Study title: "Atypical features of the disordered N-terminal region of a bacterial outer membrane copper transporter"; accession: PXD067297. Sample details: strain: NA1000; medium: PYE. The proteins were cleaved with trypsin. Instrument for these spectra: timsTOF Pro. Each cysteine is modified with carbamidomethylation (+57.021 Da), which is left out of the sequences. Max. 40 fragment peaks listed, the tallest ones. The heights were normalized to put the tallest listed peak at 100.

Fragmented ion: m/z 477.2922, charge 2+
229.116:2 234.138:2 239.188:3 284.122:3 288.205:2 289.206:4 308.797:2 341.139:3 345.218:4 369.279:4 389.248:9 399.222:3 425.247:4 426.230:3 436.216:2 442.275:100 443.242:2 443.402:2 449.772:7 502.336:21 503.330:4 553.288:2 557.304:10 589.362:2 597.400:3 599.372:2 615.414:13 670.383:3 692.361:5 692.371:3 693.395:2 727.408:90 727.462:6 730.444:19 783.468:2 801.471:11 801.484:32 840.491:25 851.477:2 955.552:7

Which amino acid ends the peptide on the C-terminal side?
Arginine [R].

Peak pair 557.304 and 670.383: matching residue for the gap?
The residue matching the gap of 113.079 is leucine or isoleucine (L/I), residue mass 113.084.

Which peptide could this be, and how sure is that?
#1 ILGLDPGLR (firm, 99%)

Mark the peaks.
442.275: y4+ | 727.408: y7+ | 840.491: y8+ | 557.304: y5+ | 425.247: y4-NH3+ | 345.218: y3+ | 670.383: y6+ | 399.222: int. LGLD | 288.205: y2+ | 229.116: int. LD
Likely co-fragmented peptide: GPADLLTLR (2+), giving 389.248: y3+ | 502.336: y4+ | 615.414: y5+ | 730.444: y6+ | 801.484: y7+